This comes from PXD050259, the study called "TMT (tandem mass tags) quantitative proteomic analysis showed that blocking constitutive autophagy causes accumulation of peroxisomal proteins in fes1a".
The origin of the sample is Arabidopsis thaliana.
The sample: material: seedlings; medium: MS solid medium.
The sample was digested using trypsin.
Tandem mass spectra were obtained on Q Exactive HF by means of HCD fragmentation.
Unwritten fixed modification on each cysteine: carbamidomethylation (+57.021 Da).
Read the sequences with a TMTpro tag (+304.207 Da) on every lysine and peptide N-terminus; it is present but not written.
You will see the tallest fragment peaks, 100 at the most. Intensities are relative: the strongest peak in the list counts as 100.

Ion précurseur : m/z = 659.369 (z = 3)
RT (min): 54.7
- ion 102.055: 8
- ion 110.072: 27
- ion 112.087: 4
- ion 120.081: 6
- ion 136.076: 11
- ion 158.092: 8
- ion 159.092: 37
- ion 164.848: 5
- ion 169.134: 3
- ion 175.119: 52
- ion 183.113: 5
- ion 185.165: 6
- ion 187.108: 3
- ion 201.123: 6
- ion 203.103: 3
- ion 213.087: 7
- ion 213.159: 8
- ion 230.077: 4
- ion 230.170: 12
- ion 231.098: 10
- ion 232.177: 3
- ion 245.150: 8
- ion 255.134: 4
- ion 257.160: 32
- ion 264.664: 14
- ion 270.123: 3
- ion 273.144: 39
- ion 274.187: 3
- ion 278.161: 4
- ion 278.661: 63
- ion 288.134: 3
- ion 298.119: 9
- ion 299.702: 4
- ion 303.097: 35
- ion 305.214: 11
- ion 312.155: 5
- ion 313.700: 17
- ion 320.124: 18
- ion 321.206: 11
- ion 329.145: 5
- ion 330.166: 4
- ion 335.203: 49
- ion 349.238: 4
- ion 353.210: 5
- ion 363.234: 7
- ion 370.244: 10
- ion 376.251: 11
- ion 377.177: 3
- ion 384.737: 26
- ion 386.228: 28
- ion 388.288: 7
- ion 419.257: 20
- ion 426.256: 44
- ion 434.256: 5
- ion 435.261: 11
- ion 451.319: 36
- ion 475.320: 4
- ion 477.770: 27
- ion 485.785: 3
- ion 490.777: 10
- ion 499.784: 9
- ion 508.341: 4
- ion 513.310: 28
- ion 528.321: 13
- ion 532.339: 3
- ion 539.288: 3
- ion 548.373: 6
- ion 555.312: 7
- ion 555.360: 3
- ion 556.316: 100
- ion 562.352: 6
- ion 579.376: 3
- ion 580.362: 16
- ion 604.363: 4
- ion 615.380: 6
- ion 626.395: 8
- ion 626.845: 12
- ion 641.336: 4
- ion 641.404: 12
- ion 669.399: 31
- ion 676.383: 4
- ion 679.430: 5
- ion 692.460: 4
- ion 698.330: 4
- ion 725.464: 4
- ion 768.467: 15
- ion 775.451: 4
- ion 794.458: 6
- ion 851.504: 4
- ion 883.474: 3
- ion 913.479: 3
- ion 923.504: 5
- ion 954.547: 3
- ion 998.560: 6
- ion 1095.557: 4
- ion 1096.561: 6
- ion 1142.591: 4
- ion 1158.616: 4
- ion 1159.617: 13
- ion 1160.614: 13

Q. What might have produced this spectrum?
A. AHLVNDVEDVEK (prob. 0.99)

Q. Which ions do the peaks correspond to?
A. 102.055: imm(E) | 110.072: imm(H) | 257.160: b2^2 | 305.214: intact tag | 313.700: b3^2 | 363.234: b4^2 | 376.251: b1 | 451.319: y1 | 477.770: b6^2 | 513.310: b2 | 562.352: y2-18 | 580.362: y2 | 626.395: b3 | 679.430: y3 | 725.464: b4 | 794.458: y4 | 923.504: y5